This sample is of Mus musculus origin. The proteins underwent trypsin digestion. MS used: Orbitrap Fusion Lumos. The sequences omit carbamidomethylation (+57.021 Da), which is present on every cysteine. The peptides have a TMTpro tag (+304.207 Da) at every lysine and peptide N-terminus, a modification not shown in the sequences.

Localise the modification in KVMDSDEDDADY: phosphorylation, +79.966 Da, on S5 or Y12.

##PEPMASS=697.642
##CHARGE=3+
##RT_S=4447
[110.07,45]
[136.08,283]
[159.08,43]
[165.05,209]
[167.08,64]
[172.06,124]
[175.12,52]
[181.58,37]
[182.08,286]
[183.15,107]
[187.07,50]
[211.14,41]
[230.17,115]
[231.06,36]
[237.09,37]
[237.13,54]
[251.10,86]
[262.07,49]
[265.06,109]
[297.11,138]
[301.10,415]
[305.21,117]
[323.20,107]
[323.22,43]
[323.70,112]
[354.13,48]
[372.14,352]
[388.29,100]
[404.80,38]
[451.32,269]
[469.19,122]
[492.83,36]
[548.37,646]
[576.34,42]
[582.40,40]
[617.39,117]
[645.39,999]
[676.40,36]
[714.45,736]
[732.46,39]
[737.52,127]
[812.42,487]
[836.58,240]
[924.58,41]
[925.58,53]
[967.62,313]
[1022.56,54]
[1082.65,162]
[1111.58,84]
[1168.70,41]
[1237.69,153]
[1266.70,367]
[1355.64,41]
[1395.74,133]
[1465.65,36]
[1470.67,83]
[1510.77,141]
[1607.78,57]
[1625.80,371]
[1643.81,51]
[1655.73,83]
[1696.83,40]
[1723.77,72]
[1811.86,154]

Site: S5. Peptide: KVMDS(+79.97)DEDDADY. It is S5, and not Y12, that fits y1 at 182.08, y2 at 297.11 and b9 at 1723.77.

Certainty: 99%
Peaks accounted for: immonium Y 136.08, y1 182.08, y2 297.11, whole tag 305.21, b5-H3PO4(2+) 576.34, b1 737.52, b2 836.58, b3 967.62, b4 1082.65, b6-H3PO4 1266.70, b7-H3PO4 1395.74, b8-H3PO4 1510.77, b9-H3PO4 1625.80, b10-H3PO4 1696.83, b9 1723.77, b11-H3PO4 1811.86